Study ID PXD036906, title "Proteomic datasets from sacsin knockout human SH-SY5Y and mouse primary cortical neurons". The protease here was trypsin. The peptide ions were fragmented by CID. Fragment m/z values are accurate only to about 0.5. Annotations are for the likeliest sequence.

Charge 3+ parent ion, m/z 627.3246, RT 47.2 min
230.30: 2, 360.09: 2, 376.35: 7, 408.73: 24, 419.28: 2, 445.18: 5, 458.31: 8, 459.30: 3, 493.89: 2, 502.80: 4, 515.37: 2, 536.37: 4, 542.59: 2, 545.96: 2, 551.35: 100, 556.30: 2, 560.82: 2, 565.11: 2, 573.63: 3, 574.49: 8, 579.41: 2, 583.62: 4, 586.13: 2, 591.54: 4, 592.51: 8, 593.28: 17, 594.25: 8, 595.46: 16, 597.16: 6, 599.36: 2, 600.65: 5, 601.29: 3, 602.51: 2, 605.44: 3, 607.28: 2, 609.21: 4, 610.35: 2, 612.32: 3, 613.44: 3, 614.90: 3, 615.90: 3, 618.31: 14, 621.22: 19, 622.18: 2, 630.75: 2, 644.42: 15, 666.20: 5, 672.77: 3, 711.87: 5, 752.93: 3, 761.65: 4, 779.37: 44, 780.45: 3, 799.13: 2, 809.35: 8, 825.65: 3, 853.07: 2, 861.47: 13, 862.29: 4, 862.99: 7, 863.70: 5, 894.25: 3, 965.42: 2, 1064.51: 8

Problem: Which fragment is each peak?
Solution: 376.35 y1, 536.37 y2, 593.28 y3, 779.37 y5, 965.42 y7, 1064.51 y8, 711.87 y11^2, 408.73 b5^2, 493.89 b7^2, 551.35 b8^2, 644.42 b10^2, 672.77 b11^2, 752.93 b12^2, 621.22 prec-18^3, 594.25 y3 M+1, 780.45 y5 M+1

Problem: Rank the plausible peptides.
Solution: [TMT6plex]-LDRSDVADGEGC[Carbamidomethyl]K[TMT6plex] [99%]